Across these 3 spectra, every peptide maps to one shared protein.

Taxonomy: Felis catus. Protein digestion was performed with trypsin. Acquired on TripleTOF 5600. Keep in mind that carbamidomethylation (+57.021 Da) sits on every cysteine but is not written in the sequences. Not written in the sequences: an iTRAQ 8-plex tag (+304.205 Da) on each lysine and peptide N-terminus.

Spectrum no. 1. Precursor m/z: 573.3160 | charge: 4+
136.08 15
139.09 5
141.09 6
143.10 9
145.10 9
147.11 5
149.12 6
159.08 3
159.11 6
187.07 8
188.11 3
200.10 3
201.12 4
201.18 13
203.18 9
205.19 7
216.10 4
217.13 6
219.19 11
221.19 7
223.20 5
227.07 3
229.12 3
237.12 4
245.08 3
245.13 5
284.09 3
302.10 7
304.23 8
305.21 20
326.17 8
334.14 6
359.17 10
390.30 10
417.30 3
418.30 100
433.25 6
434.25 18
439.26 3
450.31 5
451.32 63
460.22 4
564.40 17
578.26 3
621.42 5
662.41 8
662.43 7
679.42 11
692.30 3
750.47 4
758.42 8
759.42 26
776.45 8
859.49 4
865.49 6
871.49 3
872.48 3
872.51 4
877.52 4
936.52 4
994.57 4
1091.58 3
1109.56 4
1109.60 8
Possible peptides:
  LPFNTYSVQAGEDLK (firm)
Peak identities: 136.08 immonium Y, 159.08 int. GE-CO, 187.07 int. GE, 201.12 int. DL-CO, 227.07 int. ED-H2O, 229.12 int. DL, 245.08 int. ED, 284.09 int. GED-H2O, 302.10 int. GED, 305.21 intact tag, 359.17 int. PFN, 390.30 a1, 418.30 b1, 433.25 y5(2+), 451.32 y1, 564.40 y2, 662.41 b3, 679.42 y3, 776.45 b4, 859.49 b5-H2O, 865.49 y5, 877.52 b5, 936.52 y6, 1109.60 b7-H2O

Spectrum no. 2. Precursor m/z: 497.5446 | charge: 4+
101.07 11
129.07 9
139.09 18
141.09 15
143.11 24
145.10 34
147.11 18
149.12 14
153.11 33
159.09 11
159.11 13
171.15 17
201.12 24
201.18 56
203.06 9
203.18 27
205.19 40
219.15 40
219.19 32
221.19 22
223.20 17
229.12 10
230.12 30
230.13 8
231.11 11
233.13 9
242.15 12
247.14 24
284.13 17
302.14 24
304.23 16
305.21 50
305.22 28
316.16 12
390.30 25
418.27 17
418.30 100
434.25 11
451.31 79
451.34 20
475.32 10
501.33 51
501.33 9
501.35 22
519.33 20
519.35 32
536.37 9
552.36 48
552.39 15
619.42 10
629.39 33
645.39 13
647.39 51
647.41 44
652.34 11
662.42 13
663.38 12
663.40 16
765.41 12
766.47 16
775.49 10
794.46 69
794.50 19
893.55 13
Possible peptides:
  ITQFVVSDLQTK (firm)
Peak identities: 284.13 int. VSD-H2O, 302.14 int. VSD, 305.21 intact tag, 390.30 a1, 418.30 b1, 451.31 y1, 501.33 b2-H2O, 519.35 b2, 552.36 y2, 629.39 b3-H2O, 647.39 b3, 662.42 y3-H2O, 663.40 y3-NH3, 766.47 a4, 775.49 y4-H2O, 794.46 b4, 893.55 b5

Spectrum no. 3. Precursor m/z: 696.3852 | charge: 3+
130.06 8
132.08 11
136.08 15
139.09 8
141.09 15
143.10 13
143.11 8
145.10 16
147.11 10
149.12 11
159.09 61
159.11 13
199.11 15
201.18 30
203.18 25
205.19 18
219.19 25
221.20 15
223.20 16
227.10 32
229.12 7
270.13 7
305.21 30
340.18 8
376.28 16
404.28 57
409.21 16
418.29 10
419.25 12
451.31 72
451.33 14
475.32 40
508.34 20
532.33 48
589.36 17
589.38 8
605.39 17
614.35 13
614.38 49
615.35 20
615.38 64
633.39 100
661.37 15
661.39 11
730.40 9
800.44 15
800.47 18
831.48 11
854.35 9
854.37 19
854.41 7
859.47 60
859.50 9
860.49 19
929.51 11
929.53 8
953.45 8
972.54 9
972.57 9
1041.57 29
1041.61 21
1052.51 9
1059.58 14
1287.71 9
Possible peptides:
  VAGTPELSVEWYK (firm)
Peak identities: 136.08 immonium Y, 159.09 immonium W, 199.11 int. TP, 227.10 int. PE, 229.12 int. VE, 305.21 intact tag, 340.18 int. PEL, 376.28 a1, 404.28 b1, 451.31 y1, 475.32 b2, 532.33 b3, 605.39 a4, 614.38 y2, 615.38 b4-H2O, 633.39 b4, 800.47 y3, 831.48 a6, 859.47 b6, 929.51 y4, 972.57 b7, 1041.57 b8-H2O, 1059.58 b8, 1287.71 b10

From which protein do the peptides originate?
Titin (TTN, A0ABI8A553).